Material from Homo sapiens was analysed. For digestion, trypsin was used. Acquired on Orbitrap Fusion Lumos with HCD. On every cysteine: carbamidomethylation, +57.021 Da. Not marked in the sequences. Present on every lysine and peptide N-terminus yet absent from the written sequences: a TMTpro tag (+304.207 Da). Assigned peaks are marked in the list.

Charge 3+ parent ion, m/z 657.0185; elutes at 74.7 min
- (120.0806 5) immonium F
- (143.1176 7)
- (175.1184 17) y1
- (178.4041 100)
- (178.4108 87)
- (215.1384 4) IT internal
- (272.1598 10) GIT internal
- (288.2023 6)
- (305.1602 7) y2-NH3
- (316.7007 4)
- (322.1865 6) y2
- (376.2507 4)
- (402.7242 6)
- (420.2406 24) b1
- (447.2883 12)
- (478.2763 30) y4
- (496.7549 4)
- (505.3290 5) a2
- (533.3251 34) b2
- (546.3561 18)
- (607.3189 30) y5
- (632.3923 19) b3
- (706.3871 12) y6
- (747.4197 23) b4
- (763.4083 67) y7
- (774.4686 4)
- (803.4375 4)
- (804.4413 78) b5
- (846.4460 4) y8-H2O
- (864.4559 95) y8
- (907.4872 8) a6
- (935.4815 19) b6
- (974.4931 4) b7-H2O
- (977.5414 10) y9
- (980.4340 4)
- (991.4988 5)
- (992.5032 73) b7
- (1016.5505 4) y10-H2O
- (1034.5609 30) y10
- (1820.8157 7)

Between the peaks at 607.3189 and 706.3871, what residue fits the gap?
Gap 99.0682: valine (V), residue mass 99.0684.

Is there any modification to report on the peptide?
Modifications to report: none.

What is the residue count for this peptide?
16 residues long.

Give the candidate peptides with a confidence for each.
DIVDGMGITGVEGVFR
Confidence: near certain
Competing matches: none

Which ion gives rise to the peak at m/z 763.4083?
m/z: 763.4083 | Ion: y7 | Description: the last 7 residues (GVEGVFR), charge 1+

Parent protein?
Serine-protein kinase ATM (ATM, Q13315), residues 2913 to 2928.

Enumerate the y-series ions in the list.
y1, y2, y4, y5, y6, y7, y8, y9 and y10.

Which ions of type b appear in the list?
b1, b2, b3, b4, b5, b6 and b7.